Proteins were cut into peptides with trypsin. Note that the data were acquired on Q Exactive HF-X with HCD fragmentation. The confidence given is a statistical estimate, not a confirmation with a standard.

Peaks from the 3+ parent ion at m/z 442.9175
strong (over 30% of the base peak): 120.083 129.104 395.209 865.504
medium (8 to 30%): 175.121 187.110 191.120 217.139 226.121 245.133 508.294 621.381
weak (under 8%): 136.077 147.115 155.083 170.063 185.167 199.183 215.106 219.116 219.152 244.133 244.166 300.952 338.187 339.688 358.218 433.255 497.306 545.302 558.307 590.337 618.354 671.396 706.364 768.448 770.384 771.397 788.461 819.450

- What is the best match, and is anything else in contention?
  * FADKPFLLGYR, 99%

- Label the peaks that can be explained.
  imm(F) at 120.08, imm(Y) at 136.08, y1 at 175.12, a2 at 191.12, b2 at 219.12, internal DK at 244.13, internal PF at 245.13, y2 at 338.19, internal PFL at 358.22, y3 at 395.21, y7^2 at 433.26, y8^2 at 497.31, y4 at 508.29, y10^2 at 590.34, y5 at 621.38, b6 at 706.36, y6 at 768.45, b7 at 819.45, y7 at 865.50

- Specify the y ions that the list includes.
  y1, y2, y3, y4, y5, y6, y7, y8 and y10.

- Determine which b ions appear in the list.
  b2, b6 and b7.

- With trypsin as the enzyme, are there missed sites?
  No missed cleavages.